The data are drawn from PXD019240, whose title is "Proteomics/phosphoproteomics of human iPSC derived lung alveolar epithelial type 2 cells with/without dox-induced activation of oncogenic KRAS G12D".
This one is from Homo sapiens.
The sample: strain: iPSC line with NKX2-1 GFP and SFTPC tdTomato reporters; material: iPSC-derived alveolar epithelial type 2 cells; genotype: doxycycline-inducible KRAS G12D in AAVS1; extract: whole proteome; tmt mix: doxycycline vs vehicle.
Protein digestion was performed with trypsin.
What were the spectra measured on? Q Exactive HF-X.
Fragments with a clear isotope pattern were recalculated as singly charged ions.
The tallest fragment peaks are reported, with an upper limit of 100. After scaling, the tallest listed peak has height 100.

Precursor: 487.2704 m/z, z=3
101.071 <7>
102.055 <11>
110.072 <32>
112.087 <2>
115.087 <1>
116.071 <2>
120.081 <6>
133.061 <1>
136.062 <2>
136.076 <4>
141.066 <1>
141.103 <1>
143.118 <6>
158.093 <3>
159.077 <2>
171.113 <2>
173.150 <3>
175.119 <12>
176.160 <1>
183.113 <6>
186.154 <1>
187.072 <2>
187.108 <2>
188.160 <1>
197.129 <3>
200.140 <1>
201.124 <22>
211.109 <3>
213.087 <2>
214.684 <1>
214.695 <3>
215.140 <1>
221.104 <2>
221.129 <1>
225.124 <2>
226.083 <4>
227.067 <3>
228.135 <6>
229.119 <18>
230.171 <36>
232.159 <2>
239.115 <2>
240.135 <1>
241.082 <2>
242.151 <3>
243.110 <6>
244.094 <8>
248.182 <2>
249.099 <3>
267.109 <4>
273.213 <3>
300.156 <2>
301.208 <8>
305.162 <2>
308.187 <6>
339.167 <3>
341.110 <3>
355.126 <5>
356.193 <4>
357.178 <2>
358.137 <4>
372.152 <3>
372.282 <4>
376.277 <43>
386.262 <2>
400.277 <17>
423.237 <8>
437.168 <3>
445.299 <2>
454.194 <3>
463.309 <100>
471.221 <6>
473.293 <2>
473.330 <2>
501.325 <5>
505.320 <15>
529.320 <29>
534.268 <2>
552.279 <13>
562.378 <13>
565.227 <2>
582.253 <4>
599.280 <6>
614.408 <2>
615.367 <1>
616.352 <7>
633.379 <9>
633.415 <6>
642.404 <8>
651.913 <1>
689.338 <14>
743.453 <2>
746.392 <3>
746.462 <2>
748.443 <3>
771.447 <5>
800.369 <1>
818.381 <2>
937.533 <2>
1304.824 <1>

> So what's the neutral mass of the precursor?
Mass (neutral) 1458.789 Da, computed as (m/z − 1.00728) × 3.

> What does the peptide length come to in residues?
Length: 11 residues.

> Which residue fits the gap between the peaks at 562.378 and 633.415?
A residue mass of 71.037, that of alanine (A), matches the observed gap of 71.037.

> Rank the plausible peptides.
LNQDQLDAVSK[+229.1629] (0.99)

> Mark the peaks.
y2 at 463.309, y1 at 376.277, cleaved tag at 230.171, y3 at 562.378, Imm-Q at 101.071, b4 at 471.221, b2 at 228.135, b5 at 599.280, y4 at 633.415, b3 at 356.193, b5-17 at 582.253, internal NQD at 358.137, b3-17 at 339.167, b4-17 at 454.194, internal QDQ at 372.152, b2-17 at 211.109, y5 at 748.443, internal DQL at 357.178, internal LDA at 300.156, y2-18 at 445.299, y2^2 at 232.159, a2 at 200.140

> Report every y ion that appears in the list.
y1, y2, y3, y4 and y5.

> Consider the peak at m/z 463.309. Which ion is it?
At m/z 463.309 the ion is y2, which denotes the last 2 residues (SK), charge 1+.

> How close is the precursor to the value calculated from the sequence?
The computed m/z is 487.2700; the error is therefore +0.9 ppm.

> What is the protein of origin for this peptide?
Caprin-1 (CAPRIN1, Q14444), residues 88 to 98.